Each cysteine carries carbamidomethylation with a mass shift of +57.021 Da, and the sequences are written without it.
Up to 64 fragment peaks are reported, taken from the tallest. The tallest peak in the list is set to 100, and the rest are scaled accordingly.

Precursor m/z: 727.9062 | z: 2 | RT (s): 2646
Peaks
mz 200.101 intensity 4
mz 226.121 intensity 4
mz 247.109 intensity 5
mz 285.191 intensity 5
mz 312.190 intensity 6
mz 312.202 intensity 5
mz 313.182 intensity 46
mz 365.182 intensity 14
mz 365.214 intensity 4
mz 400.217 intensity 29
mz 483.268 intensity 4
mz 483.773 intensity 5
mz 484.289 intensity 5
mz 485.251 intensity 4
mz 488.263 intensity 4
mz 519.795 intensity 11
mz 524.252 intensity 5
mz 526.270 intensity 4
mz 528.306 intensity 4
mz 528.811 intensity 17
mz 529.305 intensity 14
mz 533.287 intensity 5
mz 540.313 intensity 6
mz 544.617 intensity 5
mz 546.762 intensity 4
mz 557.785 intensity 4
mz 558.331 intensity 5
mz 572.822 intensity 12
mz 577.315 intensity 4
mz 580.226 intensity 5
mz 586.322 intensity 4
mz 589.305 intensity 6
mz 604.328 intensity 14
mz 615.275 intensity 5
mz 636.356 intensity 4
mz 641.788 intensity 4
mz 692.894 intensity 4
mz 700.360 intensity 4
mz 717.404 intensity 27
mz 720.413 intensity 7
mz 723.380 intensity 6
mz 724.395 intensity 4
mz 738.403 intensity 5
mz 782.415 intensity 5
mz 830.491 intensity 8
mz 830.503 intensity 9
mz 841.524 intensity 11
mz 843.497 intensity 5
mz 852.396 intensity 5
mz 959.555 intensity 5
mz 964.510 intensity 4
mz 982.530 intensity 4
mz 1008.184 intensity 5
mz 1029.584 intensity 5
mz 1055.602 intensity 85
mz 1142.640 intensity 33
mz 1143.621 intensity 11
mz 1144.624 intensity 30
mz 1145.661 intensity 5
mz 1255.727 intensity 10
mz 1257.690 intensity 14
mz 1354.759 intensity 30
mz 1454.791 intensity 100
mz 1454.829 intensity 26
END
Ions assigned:
533.29 → y_4
604.33 → y_5
717.40 → y_6
830.49 → y_7
1055.60 → y_9
528.31 → y_9 2+
1142.64 → y_10
1255.73 → y_11
200.10 → b_2
313.18 → b_3
400.22 → b_4
738.40 → b_7
519.80 → y_9-NH3 2+
720.41 → b_7-H2O
285.19 → a_3
Rank 1: AQISPQILANMLR (prob. 90%)
Molecular formula: C63H111N19O18S
Calculated monoisotopic mass: 1453.8075 Da
Intensity explained: 39%
Backbone bonds with an ion: 7 of 12
Source protein: DUF2336 domain-containing protein (CCNA_02720, A0A0H3CBC6)
Residues: 250-262
Taxon: Caulobacter vibrioides

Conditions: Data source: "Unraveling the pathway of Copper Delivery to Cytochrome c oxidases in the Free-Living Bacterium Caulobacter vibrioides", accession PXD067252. The sample originates from Caulobacter vibrioides NA1000. Conditions of this sample: strain: NA1000; material: whole cells. Proteins were digested with trypsin. Measured on timsTOF Pro.